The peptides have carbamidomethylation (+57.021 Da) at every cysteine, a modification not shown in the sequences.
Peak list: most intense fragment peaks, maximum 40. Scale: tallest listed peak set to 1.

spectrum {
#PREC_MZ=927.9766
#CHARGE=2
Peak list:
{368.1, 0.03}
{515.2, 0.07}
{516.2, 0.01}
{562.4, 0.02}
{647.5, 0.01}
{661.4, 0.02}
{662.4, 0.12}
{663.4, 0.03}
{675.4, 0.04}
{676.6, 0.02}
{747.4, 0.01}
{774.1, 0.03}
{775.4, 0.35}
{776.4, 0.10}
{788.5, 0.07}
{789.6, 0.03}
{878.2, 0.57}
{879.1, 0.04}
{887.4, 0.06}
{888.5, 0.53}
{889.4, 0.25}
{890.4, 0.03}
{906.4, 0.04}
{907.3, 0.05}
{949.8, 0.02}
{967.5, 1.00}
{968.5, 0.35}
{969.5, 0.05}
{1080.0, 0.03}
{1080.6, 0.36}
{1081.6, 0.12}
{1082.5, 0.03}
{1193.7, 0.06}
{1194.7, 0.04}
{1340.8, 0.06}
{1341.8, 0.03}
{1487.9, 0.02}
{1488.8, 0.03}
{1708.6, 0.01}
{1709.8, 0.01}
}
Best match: (+43.01)-GPGLFFILPCTDSFIK
Match confidence: about even
Observed mass: 1853.939 Da
Assigned peaks: 967.5 (y8); 878.2 (y15(2+)); 888.5 (b8); 1080.6 (y9); 968.5 (y8 13C); 775.4 (b7); 889.4 (b8 13C); 1081.6 (y9 13C); 662.4 (b6); 776.4 (b7 13C); 515.2 (b5); 1340.8 (y11); 1193.7 (y10); 1194.7 (y10 13C); 1341.8 (y11 13C); 368.1 (b4); 663.4 (b6 13C); 1487.9 (y12); 516.2 (b5 13C); 747.4 (a7)

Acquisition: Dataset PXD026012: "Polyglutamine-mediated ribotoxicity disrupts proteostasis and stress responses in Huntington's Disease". Species in the dataset: Homo sapiens and Mus musculus. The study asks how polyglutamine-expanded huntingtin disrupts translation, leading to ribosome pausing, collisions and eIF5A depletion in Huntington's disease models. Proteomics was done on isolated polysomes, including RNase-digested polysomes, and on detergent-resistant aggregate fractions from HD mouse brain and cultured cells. Conditions of this sample: method: CID, ion trap MS/MS peak list (MaxQuant). Protease for the digest: trypsin. MS2 resolution: low (0.5 m/z tolerance).